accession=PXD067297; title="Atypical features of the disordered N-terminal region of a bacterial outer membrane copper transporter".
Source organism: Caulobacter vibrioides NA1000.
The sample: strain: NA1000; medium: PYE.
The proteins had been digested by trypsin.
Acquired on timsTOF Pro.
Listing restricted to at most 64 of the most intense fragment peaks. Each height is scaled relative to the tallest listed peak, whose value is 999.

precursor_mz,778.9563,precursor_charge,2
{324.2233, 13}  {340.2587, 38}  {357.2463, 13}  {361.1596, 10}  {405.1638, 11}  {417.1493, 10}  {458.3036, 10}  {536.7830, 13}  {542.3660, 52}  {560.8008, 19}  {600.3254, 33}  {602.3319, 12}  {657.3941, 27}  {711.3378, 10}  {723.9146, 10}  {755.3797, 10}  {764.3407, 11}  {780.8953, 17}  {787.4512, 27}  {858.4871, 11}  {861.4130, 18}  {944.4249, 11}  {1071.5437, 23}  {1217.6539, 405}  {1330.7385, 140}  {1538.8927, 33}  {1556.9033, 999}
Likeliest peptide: LLLPDGYKDKGPIK (good)
Elemental formula: C73H121N17O20; Monoisotopic mass: 1555.8974 Da; Matched intensity: 87%; Bonds covered: 6 of 13; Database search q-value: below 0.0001; Source protein: Cell division protein DipM (dipM, A0A0H3C9Q9); Residues the ladder does not order: D5-K8, K10-G11, P12-K14
What each peak is: 340.2587 b3, 357.2463 y3, 542.3660 y5, 560.8008 y10++, 600.3254 y11-H2O++, 657.3941 y6, 1217.6539 y11, 1330.7385 y12, 1556.9033 parent